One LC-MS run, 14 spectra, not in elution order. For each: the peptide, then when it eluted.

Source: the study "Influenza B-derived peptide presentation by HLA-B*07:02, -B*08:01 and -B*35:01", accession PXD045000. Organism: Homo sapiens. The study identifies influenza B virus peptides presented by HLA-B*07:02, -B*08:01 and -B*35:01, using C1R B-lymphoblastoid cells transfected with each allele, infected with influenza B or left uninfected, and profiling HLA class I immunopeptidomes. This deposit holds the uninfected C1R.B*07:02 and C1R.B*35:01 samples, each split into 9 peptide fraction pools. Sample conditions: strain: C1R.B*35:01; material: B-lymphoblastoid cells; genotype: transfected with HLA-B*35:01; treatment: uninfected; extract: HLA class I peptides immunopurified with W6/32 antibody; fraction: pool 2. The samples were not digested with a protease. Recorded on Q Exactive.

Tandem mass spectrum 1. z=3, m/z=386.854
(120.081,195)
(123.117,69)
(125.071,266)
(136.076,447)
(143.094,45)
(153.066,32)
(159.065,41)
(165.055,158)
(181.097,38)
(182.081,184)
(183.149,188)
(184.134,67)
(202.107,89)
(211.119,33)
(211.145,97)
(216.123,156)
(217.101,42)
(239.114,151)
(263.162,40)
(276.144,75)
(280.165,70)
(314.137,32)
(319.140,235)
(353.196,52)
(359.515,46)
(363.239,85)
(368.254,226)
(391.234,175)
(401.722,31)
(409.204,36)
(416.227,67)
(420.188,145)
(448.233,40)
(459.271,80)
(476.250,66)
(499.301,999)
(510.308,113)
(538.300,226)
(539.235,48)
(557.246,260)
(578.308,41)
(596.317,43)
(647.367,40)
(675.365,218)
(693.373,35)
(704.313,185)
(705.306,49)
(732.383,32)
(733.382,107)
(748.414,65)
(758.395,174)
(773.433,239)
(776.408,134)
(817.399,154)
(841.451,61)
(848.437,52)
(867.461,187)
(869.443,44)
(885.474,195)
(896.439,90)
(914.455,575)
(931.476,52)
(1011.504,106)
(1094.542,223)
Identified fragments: 914.455 y7 | 136.076 imm(Y) | 557.246 y4 | 319.140 y2 | 538.300 b5-64 | 675.365 b6-64 | 120.081 imm(F) | 704.313 y5 | 182.081 y1 | 391.234 b4-64 | 817.399 y6 | 420.188 y3 | 776.408 b7-64 | 733.382 int(PLFHTH) | 1011.504 y8 | 896.439 y7-18 | 539.235 y4-18 | 596.317 int(PLFHT) | 217.101 a2 | 181.097 b2-64 | 409.204 y6^2 | 693.373 int(PPLFHT)
Top candidate: M(+15.99)PPLFHTHY
Posterior probability: 99%
Recorded at 35.9 min

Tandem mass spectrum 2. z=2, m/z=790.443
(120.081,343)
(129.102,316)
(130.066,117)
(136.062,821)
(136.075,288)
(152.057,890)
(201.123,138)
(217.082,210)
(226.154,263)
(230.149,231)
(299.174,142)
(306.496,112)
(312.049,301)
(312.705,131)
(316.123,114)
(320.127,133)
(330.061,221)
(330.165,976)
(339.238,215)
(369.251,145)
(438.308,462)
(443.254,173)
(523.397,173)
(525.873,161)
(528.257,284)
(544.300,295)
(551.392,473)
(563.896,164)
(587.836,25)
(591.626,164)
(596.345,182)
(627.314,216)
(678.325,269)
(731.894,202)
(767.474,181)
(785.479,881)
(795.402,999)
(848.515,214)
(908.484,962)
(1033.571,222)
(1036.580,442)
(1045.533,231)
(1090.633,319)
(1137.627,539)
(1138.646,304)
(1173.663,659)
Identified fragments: 795.402 y8 | 330.165 b3 | 908.484 y9 | 785.479 b7 | 1173.663 b11-18 | 1137.627 y11 | 1036.580 y10 | 1090.633 b10 | 544.300 b5 | 230.149 int(TK) | 627.314 y6 | 339.238 int(KLP) | 217.082 b2 | 731.894 b14^2 | 596.345 b11^2 | 767.474 b7-18 | 443.254 b4 | 201.123 int(TV) | 587.836 b11-17^2
Top candidate: TDLLTKLPAHTVGDV
Posterior probability: 99%
Recorded at 51.0 min

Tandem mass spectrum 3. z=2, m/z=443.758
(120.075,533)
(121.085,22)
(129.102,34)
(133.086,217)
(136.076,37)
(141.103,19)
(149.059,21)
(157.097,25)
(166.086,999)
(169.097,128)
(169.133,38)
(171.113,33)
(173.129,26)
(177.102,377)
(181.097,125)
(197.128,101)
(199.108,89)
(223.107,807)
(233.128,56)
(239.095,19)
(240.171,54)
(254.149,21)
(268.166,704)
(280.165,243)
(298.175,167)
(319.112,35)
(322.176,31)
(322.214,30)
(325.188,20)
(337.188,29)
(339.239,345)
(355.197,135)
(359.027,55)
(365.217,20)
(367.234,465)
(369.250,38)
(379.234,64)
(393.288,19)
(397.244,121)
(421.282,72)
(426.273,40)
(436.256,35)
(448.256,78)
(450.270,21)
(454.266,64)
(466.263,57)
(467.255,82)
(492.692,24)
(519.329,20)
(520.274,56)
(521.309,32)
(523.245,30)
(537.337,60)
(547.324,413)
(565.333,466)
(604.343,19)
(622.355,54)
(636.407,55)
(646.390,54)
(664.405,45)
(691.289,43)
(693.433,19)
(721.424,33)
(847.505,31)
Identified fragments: 166.086 y1 | 223.107 y2 | 268.166 b3 | 565.333 b6 | 367.234 b4 | 547.324 b6-18 | 339.239 a4 | 280.165 int(VPT-18) | 298.175 int(VPT) | 355.197 int(PTVG) | 169.097 int(PA) | 181.097 int(PT-18) | 397.244 int(VPTV) | 197.128 b2 | 199.108 int(PT) | 537.337 a6 | 466.263 int(PAVPT) | 520.274 y5 | 636.407 a7 | 240.171 a3 | 646.390 b7-18 | 664.405 b7 | 169.133 a2 | 129.102 int(VG-28) | 171.113 int(AV) | 721.424 b8 | 322.176 y3 | 157.097 int(VG) | 365.217 int(PAVP) | 141.103 int(PA-28) | 693.433 a8
Top candidate: VPAVPTVGF
Posterior probability: 99%
Recorded at 64.2 min

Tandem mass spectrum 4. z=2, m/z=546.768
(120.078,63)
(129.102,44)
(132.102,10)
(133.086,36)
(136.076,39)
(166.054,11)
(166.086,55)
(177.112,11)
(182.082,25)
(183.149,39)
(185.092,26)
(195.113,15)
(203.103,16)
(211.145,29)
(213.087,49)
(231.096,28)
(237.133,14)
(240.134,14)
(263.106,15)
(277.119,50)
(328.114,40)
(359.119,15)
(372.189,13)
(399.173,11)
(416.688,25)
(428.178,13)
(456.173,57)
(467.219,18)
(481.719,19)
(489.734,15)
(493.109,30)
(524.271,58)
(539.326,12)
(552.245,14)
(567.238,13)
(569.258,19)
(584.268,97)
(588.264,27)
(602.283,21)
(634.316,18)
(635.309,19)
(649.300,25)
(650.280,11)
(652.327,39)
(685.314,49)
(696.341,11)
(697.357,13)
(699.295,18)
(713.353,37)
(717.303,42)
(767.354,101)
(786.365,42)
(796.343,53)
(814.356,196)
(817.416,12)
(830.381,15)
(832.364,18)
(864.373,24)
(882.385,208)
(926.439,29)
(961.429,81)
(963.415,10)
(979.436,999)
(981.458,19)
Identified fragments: 979.436 y8 | 882.385 y7 | 767.354 y6 | 584.268 int(PDDQK) | 961.429 y8-18 | 120.078 imm(F) | 524.271 y4 | 456.173 int(PDDQ) | 166.086 y1 | 277.119 y2-18 | 213.087 int(PD) | 685.314 int(PDDQKT) | 328.114 int(PDD) | 183.149 a2 | 652.327 y5 | 211.145 b2 | 231.096 int(TE) | 185.092 int(PD-28) | 864.373 y7-18 | 569.258 b5 | 635.309 y5-17 | 634.316 y5-18 | 203.103 int(TE-28) | 359.119 int(DDQ) | 697.357 b6 | 372.189 int(DQK)
Top candidate: IPDDQKTEF
Posterior probability: 99%
Recorded at 32.9 min

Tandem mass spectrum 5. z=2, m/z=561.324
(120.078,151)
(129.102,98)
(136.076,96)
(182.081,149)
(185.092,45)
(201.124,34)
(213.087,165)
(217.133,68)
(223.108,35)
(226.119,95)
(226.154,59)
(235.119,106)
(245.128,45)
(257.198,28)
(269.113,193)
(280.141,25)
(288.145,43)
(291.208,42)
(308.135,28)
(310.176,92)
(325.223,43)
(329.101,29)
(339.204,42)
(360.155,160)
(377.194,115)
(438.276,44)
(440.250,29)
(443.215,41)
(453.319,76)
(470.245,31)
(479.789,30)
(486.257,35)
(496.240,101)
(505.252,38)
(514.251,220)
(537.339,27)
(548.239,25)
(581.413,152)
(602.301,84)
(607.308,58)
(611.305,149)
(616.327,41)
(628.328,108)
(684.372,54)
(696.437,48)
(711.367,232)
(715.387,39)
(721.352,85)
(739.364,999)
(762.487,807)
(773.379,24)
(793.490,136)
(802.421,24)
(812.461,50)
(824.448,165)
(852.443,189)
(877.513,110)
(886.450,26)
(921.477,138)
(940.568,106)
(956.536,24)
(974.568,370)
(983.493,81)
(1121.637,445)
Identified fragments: 762.487 y6 | 1121.637 p | 974.568 y8 | 360.155 b3 | 581.413 int(PKVKK) | 182.081 y1 | 877.513 y7 | 940.568 b8 | 136.076 imm(Y) | 310.176 y2 | 453.319 int(PKVK) | 217.133 a2 | 684.372 b6 | 812.461 b7 | 245.128 b2 | 325.223 int(PKV) | 440.250 int(DPKV) | 537.339 y4
Top candidate: FPDPKVKKY
Posterior probability: 99%
Probably co-isolated: HPAHAPQISY (2+, m/z 560.78): 235.119 b2 | 269.113 y2 | 443.215 b4 | 514.251 b5 | 607.308 y5 | 611.305 b6 | 739.364 b7 | 852.443 b8 | 983.493 y9
Recorded at 29.1 min

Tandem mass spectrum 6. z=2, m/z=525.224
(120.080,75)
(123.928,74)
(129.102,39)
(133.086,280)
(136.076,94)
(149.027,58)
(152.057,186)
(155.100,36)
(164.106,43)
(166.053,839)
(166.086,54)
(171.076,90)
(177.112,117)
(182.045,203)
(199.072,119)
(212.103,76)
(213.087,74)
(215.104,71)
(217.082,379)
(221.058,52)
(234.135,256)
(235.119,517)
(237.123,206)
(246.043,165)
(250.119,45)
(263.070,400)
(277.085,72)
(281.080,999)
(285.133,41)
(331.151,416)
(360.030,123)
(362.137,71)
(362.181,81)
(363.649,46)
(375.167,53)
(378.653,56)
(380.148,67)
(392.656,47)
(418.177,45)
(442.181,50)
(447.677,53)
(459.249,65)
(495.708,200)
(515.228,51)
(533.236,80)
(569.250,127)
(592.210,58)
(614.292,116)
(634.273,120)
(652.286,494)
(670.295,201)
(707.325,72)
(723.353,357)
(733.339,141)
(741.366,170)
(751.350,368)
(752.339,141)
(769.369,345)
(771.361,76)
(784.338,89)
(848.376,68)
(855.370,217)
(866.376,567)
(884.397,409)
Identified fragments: 281.080 y2 | 166.053 y1 | 866.376 b8-18 | 235.119 b2 | 652.286 b6-18 | 331.151 b3-18 | 884.397 b8 | 263.070 y2-18 | 217.082 y2-64 | 751.350 b7-18 | 769.369 b7 | 670.295 b6 | 741.366 a7 | 752.339 b7-17 | 569.250 b5 | 136.076 imm(Y) | 533.236 int(PNYGT) | 212.103 int(PN) | 362.137 y3-18 | 215.104 int(VD) | 848.376 y8-64 | 380.148 y3 | 375.167 int(PNY)
Top candidate: HPNYGTVDM(+15.99)
Posterior probability: 99%
Recorded at 24.0 min

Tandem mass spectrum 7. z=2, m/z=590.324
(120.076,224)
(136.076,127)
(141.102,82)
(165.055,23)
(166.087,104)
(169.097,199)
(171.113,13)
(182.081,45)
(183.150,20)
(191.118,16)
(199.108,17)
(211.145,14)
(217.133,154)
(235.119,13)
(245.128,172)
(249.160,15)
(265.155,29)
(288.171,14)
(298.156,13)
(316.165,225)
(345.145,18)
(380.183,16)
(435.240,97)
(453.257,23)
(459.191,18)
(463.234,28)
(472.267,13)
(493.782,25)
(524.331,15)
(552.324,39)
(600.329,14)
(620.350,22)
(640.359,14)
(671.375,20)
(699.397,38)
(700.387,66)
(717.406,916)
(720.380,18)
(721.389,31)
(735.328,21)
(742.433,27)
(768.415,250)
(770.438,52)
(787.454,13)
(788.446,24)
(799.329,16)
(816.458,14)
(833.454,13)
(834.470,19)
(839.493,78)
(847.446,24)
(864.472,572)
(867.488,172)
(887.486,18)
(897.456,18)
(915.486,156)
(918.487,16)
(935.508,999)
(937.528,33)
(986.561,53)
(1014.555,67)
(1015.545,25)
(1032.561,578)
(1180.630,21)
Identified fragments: 935.508 y8 | 717.406 y6 | 1032.561 y9 | 864.472 y7 | 316.165 b3 | 169.097 int(PA) | 245.128 b2 | 915.486 b8 | 217.133 a2 | 166.087 y1 | 435.240 a4 | 141.102 int(PA-28) | 1014.555 b9 | 986.561 a9 | 552.324 int(PRAQV) | 265.155 y2 | 463.234 b4 | 1015.545 y9-17 | 847.446 y7-17 | 453.257 int(PRAQ) | 620.350 y5 | 887.486 a8 | 918.487 y8-17 | 640.359 int(PAFPRA) | 288.171 a3 | 298.156 b3-18 | 472.267 int(AFPR)
Top candidate: FPAFPRAQVF
Posterior probability: 99%
Recorded at 61.2 min

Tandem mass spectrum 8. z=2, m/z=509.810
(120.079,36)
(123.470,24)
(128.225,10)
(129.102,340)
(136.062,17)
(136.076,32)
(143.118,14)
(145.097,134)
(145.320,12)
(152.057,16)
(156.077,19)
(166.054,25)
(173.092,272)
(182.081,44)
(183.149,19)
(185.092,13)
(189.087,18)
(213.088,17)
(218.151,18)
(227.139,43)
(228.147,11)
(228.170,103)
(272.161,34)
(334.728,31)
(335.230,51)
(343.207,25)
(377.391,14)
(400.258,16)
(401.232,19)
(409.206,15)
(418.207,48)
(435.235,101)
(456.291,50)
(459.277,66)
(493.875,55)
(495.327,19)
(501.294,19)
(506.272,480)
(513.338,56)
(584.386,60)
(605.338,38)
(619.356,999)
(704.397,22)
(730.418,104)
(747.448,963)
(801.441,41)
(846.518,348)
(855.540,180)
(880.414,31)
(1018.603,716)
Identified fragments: 619.356 y5 | 747.448 y6 | 1018.603 p | 506.272 y4 | 846.518 y7 | 173.092 b2 | 145.097 a2 | 730.418 y6-17 | 228.170 int(VK) | 435.235 y3 | 459.277 y8^2 | 513.338 b5 | 418.207 y3-17 | 182.081 y1 | 272.161 b3 | 136.076 imm(Y) | 495.327 b5-18 | 501.294 p-17^2 | 400.258 b4
Top candidate: TAVKIAPRY
Posterior probability: 99%
Recorded at 29.1 min

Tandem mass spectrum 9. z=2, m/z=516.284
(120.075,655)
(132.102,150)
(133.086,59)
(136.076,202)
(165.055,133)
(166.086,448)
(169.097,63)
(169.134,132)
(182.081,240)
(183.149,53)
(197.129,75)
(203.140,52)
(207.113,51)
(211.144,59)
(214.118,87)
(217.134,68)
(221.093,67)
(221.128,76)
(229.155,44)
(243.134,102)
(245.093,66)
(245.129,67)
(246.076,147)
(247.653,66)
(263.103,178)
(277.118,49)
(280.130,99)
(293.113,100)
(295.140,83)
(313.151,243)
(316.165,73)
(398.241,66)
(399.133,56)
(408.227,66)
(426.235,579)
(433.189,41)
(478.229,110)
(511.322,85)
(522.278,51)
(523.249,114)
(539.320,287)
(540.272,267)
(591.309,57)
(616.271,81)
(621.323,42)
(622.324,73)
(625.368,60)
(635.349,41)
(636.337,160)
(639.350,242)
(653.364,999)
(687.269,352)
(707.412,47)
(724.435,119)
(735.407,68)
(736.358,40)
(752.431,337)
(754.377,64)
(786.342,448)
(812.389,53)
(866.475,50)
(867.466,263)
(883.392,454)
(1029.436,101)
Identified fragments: 653.364 b6 | 426.235 b4 | 166.086 y1 | 752.431 b7 | 539.320 b5 | 313.151 int(PSQ) | 639.350 int(PSQLNV) | 263.103 y2-17 | 636.337 b6-17 | 724.435 a7 | 280.130 y2 | 511.322 a5 | 295.140 int(PSQ-18) | 735.407 b7-17 | 398.241 a4 | 408.227 b4-18 | 625.368 a6 | 211.144 b2 | 183.149 a2 | 866.475 b8 | 635.349 b6-18
Top candidate: IPSQLNVNF
Posterior probability: 99%
Recorded at 61.9 min

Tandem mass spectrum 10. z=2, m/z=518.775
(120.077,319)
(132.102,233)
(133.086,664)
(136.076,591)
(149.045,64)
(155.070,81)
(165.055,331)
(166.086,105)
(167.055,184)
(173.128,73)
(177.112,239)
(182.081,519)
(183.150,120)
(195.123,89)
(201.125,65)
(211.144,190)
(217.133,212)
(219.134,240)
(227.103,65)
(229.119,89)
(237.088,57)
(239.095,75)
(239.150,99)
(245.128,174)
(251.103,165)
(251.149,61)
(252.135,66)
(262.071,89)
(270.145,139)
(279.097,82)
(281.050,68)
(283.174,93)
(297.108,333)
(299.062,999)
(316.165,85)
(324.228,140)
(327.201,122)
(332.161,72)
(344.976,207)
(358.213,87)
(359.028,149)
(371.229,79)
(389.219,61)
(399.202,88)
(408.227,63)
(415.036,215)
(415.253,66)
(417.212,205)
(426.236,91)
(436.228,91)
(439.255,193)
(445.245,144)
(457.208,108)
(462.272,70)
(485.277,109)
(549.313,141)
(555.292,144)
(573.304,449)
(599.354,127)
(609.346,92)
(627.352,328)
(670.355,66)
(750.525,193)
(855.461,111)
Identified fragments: 136.076 imm(Y) | 182.081 y1 | 297.108 y2 | 627.352 b6 | 217.133 a2 | 417.212 b4 | 439.255 int(PLLD) | 245.128 b2 | 324.228 int(PLL) | 270.145 int(PAT) | 599.354 a6 | 855.461 b8 | 399.202 b4-18 | 316.165 b3 | 279.097 y2-18 | 252.135 int(PAT-18) | 389.219 a4
Top candidate: FPATPLLDY
Posterior probability: 99%
Recorded at 75.6 min

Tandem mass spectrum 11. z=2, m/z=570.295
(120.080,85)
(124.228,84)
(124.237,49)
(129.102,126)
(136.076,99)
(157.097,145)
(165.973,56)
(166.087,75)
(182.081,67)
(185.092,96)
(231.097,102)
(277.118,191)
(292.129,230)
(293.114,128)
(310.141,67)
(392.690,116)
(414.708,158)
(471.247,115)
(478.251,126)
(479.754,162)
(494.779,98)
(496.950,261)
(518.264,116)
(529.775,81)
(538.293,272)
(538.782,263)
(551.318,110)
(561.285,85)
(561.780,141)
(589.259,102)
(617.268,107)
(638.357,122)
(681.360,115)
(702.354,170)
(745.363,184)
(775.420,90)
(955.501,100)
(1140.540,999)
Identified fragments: 538.293 p-64^2 | 292.129 y2-18 | 702.354 b6 | 479.754 b8^2 | 157.097 a2 | 561.780 p-17^2 | 293.114 y2-17 | 478.251 y7^2 | 638.357 b6-64 | 518.264 y8-17^2 | 471.247 b8-17^2 | 551.318 y4 | 589.259 b5 | 955.501 y7 | 136.076 imm(Y) | 185.092 b2 | 561.285 p-18^2 | 310.141 y2 | 182.081 y1
Top candidate: SPM(+15.99)EKIKQY
Posterior probability: 99%
Recorded at 22.0 min

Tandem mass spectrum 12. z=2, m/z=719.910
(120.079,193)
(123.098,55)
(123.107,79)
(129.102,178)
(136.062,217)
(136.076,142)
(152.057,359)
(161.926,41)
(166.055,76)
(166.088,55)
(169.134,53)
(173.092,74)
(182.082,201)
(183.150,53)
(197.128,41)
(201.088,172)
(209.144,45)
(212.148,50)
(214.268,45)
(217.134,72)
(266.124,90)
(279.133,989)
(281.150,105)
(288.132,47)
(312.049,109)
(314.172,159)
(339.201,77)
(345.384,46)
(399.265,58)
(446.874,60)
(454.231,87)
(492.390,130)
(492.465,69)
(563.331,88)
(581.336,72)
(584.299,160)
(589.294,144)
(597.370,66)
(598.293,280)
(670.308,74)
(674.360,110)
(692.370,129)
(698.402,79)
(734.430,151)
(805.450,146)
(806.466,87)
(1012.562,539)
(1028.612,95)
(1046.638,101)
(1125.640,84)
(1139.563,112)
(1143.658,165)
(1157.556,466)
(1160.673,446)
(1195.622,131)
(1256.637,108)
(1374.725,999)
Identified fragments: 279.133 y2 | 1012.562 y8 | 1160.673 b10 | 182.082 y1 | 201.088 b2 | 1143.658 b10-17 | 314.172 b3 | 805.450 b7 | 136.076 imm(Y) | 692.370 b6 | 674.360 b6-18 | 1046.638 b9 | 1028.612 b9-18 | 266.124 int(HQ) | 563.331 y9^2 | 1125.640 y9 | 173.092 a2
Top candidate: EALIHQLKINPY
Posterior probability: 99%
Recorded at 51.0 min

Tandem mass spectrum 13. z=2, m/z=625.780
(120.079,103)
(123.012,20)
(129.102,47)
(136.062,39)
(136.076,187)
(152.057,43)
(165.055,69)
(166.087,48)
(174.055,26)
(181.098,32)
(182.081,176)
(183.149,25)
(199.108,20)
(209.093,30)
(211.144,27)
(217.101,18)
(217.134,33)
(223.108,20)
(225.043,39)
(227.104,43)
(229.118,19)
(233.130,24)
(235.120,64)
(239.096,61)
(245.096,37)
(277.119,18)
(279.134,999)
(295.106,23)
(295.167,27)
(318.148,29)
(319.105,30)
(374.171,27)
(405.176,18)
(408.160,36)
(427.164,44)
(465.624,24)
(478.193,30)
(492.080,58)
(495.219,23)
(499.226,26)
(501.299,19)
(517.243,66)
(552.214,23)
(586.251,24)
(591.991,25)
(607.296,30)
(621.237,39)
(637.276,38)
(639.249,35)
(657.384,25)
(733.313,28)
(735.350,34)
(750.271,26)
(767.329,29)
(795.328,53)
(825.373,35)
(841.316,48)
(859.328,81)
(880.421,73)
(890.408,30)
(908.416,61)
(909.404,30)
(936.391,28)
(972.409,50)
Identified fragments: 279.134 y2 | 136.076 imm(Y) | 182.081 y1 | 859.328 b8 | 908.416 b9-64 | 795.328 b8-64 | 972.409 b9 | 841.316 b8-18 | 621.237 b6-18 | 245.096 b2 | 408.160 b3 | 825.373 y8-18 | 639.249 b6 | 181.098 b2-64 | 318.148 int(PYG) | 211.144 int(IP) | 183.149 int(IP-28) | 552.214 b5 | 217.101 a2 | 405.176 int(PYGS)
Top candidate: M(+15.99)PYGSSYGIPY
Posterior probability: 99%
Recorded at 58.5 min

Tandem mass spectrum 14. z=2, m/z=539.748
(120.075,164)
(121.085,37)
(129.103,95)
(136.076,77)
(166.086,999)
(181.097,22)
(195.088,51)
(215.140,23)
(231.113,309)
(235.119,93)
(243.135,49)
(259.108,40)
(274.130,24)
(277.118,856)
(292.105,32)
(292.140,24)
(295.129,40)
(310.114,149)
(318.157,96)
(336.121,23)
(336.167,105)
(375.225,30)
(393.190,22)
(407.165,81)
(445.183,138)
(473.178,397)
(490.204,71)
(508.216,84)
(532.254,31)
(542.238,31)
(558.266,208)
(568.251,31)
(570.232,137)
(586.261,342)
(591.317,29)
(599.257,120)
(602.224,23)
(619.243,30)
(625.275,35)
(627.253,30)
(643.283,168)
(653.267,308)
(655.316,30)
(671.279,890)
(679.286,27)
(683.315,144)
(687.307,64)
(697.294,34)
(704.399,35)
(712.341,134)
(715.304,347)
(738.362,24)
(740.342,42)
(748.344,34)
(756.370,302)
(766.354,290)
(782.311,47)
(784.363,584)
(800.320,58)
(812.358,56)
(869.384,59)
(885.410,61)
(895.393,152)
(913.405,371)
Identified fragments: 166.086 y1 | 671.279 b6 | 277.118 y2-18 | 784.363 b7 | 473.178 int(HGDY) | 913.405 b8 | 653.267 b6-18 | 756.370 a7 | 766.354 b7-18 | 643.283 a6 | 895.393 b8-18 | 310.114 int(HGD) | 683.315 int(PHGDYI) | 570.232 int(PHGDY) | 336.167 b3 | 318.157 b3-18 | 235.119 int(PH) | 508.216 b5 | 407.165 int(PHGD) | 136.076 imm(Y) | 490.204 b5-18 | 885.410 a8 | 195.088 int(HG) | 243.135 int(IE) | 295.129 y2 | 292.140 int(PHG) | 336.121 int(GDY) | 215.140 int(IE-28) | 181.097 b2-18 | 393.190 b4
Top candidate: TPHGDYIEF
Posterior probability: 99%
Recorded at 47.5 min